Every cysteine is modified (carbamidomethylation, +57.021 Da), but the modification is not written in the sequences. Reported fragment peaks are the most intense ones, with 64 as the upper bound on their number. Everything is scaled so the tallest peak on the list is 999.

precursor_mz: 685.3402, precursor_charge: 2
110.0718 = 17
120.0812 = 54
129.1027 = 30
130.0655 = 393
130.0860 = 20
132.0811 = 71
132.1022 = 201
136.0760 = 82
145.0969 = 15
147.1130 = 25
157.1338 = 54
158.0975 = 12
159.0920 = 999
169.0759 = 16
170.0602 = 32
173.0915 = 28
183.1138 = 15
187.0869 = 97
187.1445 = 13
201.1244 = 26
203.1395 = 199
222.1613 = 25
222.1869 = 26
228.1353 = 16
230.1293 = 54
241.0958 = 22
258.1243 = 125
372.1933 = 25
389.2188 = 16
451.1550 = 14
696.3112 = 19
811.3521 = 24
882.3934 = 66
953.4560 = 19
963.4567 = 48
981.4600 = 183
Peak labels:
132.1022,y1
203.1395,y2
389.2188,y3
173.0915,b2
811.3521,b8
882.3934,b9
981.4600,b10
963.4567,b10-H2O
145.0969,a2
230.1293,internal WA-CO
258.1243,internal WA
110.0718,imm H
159.0920,imm W
Proposed sequence: ATLDGHTDAVWAL
Match probability: 99%
Elemental formula: C61H92N16O20
Calculated mass: 1368.6674 Da
Error: -1.1 ppm
Matched intensity: 64%
Backbone bonds with an ion: 6 of 12
Source protein: PRO11 (pro11, A0A8S8ZGG8)
Residues: 536-548
Protein's organism: Sordaria macrospora
Measured neutral mass: 1368.666 Da
Order not shown by the fragments: A1-T2, L3-D8

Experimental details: The sample was sourced from Sordaria macrospora. Proximity labeling (BioID) with a smaller miniTurboID biotin ligase was tested in the filamentous fungus Sordaria macrospora, using the STRIPAK interactor SCI1 as bait. Strains expressing SCI1-TurboID, SCI1-miniTurboID (complementing a sci1 deletion) or free TurboID (control) were grown in three biological replicates, and biotinylated proteins were enriched and identified by label-free LC-MS. Conditions of this sample: material: mycelium, biotin affinity-enriched proteins; medium: Biomalt maize medium. Protease: trypsin. Acquisition was done on Q Exactive HF. Fragments with a clear isotope pattern were recalculated as singly charged ions.